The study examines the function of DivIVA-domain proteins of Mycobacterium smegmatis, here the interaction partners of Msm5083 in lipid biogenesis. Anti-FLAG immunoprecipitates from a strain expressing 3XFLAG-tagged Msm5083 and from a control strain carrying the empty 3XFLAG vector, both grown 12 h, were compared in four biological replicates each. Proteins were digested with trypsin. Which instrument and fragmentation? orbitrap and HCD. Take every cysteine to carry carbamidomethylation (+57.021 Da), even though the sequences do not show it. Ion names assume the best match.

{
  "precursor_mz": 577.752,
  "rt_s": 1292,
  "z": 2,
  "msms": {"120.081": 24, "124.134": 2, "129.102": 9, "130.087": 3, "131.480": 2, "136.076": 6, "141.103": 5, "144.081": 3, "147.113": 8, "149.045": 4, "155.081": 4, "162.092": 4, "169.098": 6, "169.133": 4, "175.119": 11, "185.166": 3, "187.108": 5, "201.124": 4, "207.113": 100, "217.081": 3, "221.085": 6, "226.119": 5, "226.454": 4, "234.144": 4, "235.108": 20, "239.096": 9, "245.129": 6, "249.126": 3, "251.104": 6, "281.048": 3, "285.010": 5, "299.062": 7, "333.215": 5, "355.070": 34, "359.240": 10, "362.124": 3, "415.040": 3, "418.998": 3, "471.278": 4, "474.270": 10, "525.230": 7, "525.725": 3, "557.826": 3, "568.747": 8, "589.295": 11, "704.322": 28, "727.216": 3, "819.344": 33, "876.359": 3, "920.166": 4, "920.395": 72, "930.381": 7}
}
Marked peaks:
207.113 a2
920.395 y8
819.344 y7
704.322 y6
120.081 imm(F)
235.108 b2
589.295 y5
175.119 y1
359.240 y3
474.270 y4
568.747 precursor-H2O++
525.230 y9-H2O++
525.725 y9-NH3++
217.081 int. TD
249.126 int. FT
Proposed peptides:
1. SFTDDDDALR - 0.99
Chemical formula: C47H71N13O21 | Calculated monoisotopic mass: 1153.4887 Da | Share of listed intensity explained: 63% | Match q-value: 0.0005 | Residues the ladder does not order: S1-F2, A8-L9